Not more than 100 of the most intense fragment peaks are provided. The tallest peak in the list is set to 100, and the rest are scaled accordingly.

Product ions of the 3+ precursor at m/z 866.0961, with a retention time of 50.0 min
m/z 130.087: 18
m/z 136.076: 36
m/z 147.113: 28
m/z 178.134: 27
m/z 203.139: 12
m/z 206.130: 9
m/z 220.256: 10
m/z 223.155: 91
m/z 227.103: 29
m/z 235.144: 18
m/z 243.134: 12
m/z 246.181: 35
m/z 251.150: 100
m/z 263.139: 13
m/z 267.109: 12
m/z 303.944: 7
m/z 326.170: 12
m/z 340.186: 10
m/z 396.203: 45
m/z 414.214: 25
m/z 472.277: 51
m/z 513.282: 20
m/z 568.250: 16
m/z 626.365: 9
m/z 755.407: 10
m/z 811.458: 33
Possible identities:
  HLYVLEFSDNPGFHEPLEPEVK (strong, 90%)
Mods: none
Elemental formula: C121H174N28O36
Calculated monoisotopic mass: 2595.2646 Da
Mass error: +0.7 ppm
Bond coverage: 9 of 21
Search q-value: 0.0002
Source protein: Carboxypeptidase N catalytic chain (CPN1, F6WZA8)
Protein's organism: Equus caballus
Observed mass: 2595.266 Da
Order not fixed by the main ion series: H1-L2, F7-E15, P16-E18, P19-E20
Interpreted peaks: {"b2": 251.150, "a2": 223.155, "y4": 472.277, "b3-18": 396.203, "immonium Y": 136.076, "y2": 246.181, "y7": 811.458, "int. EP": 227.103, "y1": 147.113, "b3": 414.214, "b4": 513.282, "int. YV-28": 235.144, "y1-17": 130.087, "int. PGFHE": 568.250, "int. YV": 263.139, "int. PEV": 326.170, "int. LE": 243.134, "int. HE": 267.109, "int. EPL": 340.186, "b6": 755.407, "b5": 626.365}

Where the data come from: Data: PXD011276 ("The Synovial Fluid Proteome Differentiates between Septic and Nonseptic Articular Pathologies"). Derived from Equus caballus. enzyme=trypsin. Which instrument? Q Exactive.